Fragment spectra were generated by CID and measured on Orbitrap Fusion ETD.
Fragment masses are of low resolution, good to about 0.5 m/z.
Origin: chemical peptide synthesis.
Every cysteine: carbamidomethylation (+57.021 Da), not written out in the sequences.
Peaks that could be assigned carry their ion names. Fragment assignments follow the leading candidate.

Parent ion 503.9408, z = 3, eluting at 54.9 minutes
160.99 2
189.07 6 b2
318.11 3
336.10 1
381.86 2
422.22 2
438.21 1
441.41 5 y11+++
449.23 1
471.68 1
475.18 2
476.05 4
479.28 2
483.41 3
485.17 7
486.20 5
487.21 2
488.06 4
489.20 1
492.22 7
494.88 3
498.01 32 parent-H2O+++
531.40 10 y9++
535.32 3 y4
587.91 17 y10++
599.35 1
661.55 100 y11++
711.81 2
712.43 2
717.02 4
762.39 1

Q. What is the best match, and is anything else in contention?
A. STFLSVINLLEHH
ID confidence: confident, 99%